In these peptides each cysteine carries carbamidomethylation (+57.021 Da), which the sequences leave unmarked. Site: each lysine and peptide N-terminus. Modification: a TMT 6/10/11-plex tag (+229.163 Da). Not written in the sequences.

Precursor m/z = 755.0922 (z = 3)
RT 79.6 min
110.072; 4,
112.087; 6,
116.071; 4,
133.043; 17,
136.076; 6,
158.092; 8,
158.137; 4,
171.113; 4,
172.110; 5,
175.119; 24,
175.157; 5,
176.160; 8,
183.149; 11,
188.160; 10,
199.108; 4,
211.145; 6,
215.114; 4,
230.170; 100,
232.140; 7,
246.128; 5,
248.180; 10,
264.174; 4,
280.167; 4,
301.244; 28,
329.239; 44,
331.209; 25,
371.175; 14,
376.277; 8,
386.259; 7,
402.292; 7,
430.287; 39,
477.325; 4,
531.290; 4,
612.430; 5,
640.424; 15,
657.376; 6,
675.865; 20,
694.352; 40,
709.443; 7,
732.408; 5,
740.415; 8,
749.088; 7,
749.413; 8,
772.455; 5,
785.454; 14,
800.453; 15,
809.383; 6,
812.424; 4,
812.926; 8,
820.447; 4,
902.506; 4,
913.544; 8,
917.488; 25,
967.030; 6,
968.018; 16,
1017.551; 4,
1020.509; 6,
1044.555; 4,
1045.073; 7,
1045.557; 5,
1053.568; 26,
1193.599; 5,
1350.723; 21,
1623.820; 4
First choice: VTPICLPSKDYAEVGR 99%
Modified residues: only the fixed ones; Chemical formula: C95[13C]8H169N23[15N]2O29S; Mass error: +4.4 ppm; Observed mass: 2262.255 Da
Annotation: 175.12 = y1; 232.14 = y2; 331.21 = y3; 531.29 = y5; 694.35 = y6; 809.38 = y7; 1350.72 = y10; 675.87 = y10(2+); 732.41 = y11(2+); 812.42 = y12(2+); 917.49 = y14(2+); 968.02 = y15(2+); 329.24 = b1; 430.29 = b2; 640.42 = b4; 800.45 = b5; 913.54 = b6; 785.45 = b10(2+); 902.51 = b12(2+); 967.03 = b13(2+); 1045.07 = b15(2+); 158.09 = y1-17; 215.11 = y2-17; 301.24 = a1; 402.29 = a2; 612.43 = a4; 772.46 = a5; 749.09 = parent-18(3+); 749.41 = parent-17(3+); 171.11 = internal TP-28; 183.15 = internal PI-28; 199.11 = internal TP; 211.15 = internal PI; 371.18 = internal PIC; 657.38 = internal PSKD; 112.09 = R-17 immonium; 133.04 = C(cam) immonium; 136.08 = Y immonium; 230.17 = whole tag; 812.93 = y12(2+) iso1

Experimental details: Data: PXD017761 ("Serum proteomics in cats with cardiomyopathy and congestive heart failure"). This one is from Felis catus. Recorded for this sample: material: serum. Protein cleavage by trypsin. Instrument used: Q Exactive.